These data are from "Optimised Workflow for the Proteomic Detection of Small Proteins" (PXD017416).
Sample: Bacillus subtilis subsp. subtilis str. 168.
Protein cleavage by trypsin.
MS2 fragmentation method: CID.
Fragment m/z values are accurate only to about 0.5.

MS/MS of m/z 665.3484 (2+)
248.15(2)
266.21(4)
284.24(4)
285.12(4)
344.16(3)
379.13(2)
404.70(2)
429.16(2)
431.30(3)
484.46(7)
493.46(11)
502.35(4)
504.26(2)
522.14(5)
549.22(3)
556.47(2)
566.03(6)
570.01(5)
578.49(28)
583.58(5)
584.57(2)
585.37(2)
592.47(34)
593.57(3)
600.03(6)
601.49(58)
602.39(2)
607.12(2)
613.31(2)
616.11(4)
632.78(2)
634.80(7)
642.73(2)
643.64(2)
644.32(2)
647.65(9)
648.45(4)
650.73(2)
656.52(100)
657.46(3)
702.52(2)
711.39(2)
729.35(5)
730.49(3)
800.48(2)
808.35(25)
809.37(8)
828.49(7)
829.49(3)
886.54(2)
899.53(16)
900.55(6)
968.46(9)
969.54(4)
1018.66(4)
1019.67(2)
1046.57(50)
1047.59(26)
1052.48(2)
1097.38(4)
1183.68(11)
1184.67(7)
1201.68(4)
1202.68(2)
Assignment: SGAEVREVAFHK
Confidence: firm
Molecular formula: C58H92N18O18 | Calculated mass: 1328.6837 Da | Precursor error: -1.1 ppm | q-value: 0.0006 | Species: Bacillus subtilis | Order not fixed by the main ion series: S1-E4, V5-E7
Marked peaks:
- 284.24: y(2)
- 431.30: y(3)
- 502.35: y(4)
- 601.49: y(5)
- 493.46: y(8)++
- 729.35: b(7)
- 828.49: b(8)
- 899.53: b(9)
- 1046.57: b(10)
- 1183.68: b(11)
- 592.47: b(11)++
- 266.21: y(2)-H2O
- 711.39: b(7)-H2O
- 800.48: a(8)
- 656.52: precursor-H2O++
- 602.39: y(5) 13C
- 829.49: b(8) 13C
- 900.55: b(9) 13C
- 1047.59: b(10) 13C
- 1184.67: b(11) 13C